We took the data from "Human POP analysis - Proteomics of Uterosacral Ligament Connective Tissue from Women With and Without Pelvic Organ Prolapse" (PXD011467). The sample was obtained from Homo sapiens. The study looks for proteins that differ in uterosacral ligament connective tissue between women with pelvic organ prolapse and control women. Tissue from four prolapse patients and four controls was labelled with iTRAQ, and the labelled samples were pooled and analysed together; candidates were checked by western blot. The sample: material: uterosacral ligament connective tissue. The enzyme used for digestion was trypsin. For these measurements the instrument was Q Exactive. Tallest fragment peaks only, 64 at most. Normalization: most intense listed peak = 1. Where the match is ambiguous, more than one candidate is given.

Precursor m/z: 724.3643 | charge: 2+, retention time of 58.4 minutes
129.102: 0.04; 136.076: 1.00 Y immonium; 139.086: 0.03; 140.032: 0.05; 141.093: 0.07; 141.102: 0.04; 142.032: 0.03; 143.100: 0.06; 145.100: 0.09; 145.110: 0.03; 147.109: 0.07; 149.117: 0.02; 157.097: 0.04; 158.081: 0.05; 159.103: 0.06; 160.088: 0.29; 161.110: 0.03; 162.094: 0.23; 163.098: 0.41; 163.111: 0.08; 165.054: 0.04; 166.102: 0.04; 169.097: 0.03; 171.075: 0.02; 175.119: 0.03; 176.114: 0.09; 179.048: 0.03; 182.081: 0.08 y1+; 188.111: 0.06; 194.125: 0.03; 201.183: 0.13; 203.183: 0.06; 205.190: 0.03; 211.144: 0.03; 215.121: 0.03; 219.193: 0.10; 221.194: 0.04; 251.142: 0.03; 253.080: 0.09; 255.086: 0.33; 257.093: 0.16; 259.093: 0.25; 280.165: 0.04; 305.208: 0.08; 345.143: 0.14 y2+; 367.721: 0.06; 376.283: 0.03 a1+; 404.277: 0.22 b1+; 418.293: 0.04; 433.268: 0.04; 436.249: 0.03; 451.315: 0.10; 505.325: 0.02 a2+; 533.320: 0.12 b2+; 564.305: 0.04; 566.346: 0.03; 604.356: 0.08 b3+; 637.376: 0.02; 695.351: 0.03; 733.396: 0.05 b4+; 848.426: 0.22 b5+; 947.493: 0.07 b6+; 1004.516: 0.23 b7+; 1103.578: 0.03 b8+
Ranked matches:
1) [iTRAQ8plex]-VEAEDVGVYY 0.99
Mods: an iTRAQ 8-plex tag on the N-terminus
Monoisotopic mass: 1446.7185 Da
Precursor mass error: -3.1 ppm
Intensity explained: 37%